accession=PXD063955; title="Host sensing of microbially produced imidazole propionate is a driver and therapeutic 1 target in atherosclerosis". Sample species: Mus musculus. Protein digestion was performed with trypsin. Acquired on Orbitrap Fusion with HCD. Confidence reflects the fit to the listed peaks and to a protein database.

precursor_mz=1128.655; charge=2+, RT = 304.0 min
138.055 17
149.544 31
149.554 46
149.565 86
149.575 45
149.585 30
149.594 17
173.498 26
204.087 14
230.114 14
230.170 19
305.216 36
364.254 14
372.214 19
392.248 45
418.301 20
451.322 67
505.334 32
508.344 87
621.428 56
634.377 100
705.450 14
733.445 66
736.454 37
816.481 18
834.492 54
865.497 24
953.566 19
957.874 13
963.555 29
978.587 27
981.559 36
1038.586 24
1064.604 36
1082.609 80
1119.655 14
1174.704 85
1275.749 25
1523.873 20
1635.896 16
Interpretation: (+304.21)-SLEVTFTPVIEDIGK(+304.21) - near certain
Modified residues: a TMTpro tag on the N-terminus and a TMTpro tag on K15
Backbone bonds with an ion: 13 of 14
Order taken from the database: P8-V9
Assignments:
- b3, 634.377
- y2, 508.344
- y8, 1174.704
- b7, 1082.609
- y1, 451.322
- b4, 733.445
- y3, 621.428
- b5, 834.492
- b1, 392.248
- y4, 736.454
- b6, 981.559
- intact tag, 305.216
- b7-H2O, 1064.604
- b2, 505.334
- b6-H2O, 963.555
- y6, 978.587
- y9, 1275.749
- y5, 865.497
- y11, 1523.873
- a6, 953.566
- b5-H2O, 816.481
- b12, 1635.896
- precursor-H2O^2, 1119.655
- a4, 705.450
- a1, 364.254